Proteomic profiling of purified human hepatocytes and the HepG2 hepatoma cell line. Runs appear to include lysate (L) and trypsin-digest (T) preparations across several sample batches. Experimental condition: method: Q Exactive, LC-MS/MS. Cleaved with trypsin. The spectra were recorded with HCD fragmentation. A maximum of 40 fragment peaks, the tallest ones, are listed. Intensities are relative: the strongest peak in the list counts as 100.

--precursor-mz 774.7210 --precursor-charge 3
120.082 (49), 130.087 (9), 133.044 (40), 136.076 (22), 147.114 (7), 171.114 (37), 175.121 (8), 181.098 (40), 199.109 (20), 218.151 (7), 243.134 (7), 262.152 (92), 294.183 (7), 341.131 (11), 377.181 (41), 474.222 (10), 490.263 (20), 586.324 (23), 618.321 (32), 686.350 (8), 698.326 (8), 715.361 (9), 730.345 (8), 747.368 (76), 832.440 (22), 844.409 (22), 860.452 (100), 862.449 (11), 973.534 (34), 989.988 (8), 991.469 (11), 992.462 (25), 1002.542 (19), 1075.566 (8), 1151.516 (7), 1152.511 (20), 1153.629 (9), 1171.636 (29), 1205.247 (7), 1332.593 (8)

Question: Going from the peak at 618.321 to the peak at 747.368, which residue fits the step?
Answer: Gap: 129.047 | Match: glutamine (Q) with deamidation | Residue mass: 129.043

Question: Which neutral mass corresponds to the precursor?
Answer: Taking the proton mass 1.00728 off the m/z and then multiplying by 3 gives 2321.141 Da.

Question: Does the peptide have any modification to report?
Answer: Reportable modification: yes; carbamidomethylation on C10 and deamidation on Q15.

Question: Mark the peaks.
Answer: y1 +R = 175.121; y2 +S = 262.152; y3 +D = 377.181; y4 +L = 490.263; y5 +Q = 618.321; y6 +Q(deam) = 747.368; y7 +L = 860.452; y8 +I = 973.534; y10 +PT = 1171.636; y10 2+ = 586.324; b2 +IG = 171.114; b5 +SSE = 474.222; b7 +LQ = 715.361; b8 +E = 844.409; b9 +F = 991.469; b10 +C(cam) = 1151.516; y6-NH3 = 730.345; y10-H2O = 1153.629; b12-NH3 = 1332.593; int PT-H2O = 181.098; int PT = 199.109; int EL = 243.134; immonium F = 120.082; immonium C(cam) = 133.044

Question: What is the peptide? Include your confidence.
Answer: IGSSELQEFC(cam)PTILQ(deam)QLDSR - high, 95%

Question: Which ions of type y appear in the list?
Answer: y1, y2, y3, y4, y5, y6, y7, y8 and y10.